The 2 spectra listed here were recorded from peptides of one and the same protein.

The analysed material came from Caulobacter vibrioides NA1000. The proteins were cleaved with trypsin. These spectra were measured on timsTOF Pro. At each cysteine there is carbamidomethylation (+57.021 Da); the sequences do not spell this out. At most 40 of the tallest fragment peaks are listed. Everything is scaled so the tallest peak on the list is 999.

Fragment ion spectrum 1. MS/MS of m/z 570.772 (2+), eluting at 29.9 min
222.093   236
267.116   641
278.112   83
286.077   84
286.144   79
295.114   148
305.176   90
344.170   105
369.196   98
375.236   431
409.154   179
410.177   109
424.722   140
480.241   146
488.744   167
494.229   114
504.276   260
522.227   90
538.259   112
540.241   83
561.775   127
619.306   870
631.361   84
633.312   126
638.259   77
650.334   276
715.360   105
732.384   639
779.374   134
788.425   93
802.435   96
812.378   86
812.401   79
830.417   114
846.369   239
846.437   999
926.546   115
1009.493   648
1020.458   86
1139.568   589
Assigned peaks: y3 at 375.236 | y4 at 504.276 | y5 at 619.306 | y6 at 732.384 | y7 at 846.437 | y8 at 1009.493 | b2 at 295.114 | b3 at 409.154 | y6-NH3 at 715.360 | a2 at 267.116 | prec-H2O++ at 561.775 | YN internal at 278.112
Candidates, best first: {"MYNLDESIR": "firm"}

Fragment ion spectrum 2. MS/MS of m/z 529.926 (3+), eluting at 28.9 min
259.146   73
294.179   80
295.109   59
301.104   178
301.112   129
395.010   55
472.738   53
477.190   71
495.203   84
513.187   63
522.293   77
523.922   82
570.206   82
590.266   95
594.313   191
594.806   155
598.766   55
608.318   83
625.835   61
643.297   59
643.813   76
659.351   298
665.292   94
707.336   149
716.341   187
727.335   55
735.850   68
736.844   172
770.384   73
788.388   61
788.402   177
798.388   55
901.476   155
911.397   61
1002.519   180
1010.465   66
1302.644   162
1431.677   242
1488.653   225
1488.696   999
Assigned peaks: y2 at 294.179 | y4 at 522.293 | y5 at 659.351 | y6 at 788.388 | y7 at 901.476 | y8 at 1002.519 | y10++ at 594.313 | y11 at 1302.644 | y12 at 1431.677 | y12++ at 716.341 | y13 at 1488.696 | y6-H2O at 770.384 | y11-NH3++ at 643.297 | y12-H2O++ at 707.336 | y13-H2O++ at 735.850 | b9-H2O at 911.397 | prec-H2O+++ at 523.922 | DGQ internal at 301.112
Candidates, best first: {"VGEDGQTIEHEVFK": "firm"}

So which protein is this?
Isocitrate dehydrogenase [NADP] (CCNA_02607, A0A0H3C9I5).

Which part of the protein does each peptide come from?
VGEDGQTIEHEVFK (157-170), MYNLDESIR (180-188).

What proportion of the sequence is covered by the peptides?
23 of 403 amino acid residues (6%).